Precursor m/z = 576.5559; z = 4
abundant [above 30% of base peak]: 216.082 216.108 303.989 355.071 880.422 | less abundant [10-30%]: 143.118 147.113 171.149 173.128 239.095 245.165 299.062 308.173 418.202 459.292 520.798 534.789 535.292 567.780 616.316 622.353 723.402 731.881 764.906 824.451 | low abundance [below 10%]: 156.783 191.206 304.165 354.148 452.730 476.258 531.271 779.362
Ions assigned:
- y1 +K, 147.113
- y3 2+ +VV, 173.128
- y4 +N, 459.292
- y5 +Y, 622.353
- y6 +T, 723.402
- y7 +T, 824.451
- b3 +AVH, 308.173
- b9 2+, 534.789
- b10 2+ +Y, 616.316
- a2, 143.118
- internal-IHQP, 476.258
- b9 2+ isotope, 535.292
Peptide: AVHVIHQPWYFTTTYNVVK 99%
PTMs: none | Elemental formula: C111H159N27O27 | Precursor mass error: +2.0 ppm | Bonds covered: 9 of 18 | Protein match: Cellular retinaldehyde-binding protein a (rlbp1a, Q6PC74) | Organism: Danio rerio | Neutral mass: 2302.194 Da

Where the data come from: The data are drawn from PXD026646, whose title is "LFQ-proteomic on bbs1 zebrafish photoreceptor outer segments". The analysed material came from Danio rerio. Study of the role of Bbs1/BBSome in zebrafish photoreceptor outer segment protein composition. Outer segments were mechanically isolated and sucrose-gradient enriched from adult (5 month) zygotic bbs1 mutants and wild-type sibling controls (4 pooled samples each) and analysed by label-free quantitative proteomics. Experimental condition: material: photoreceptor outer segments (retina); genotype: bbs1 knockout; time: adult, 5 months; extract: sucrose gradient enriched outer segments. Protein cleavage by trypsin. Instrument used: Q Exactive HF. Fragmentation used: HCD.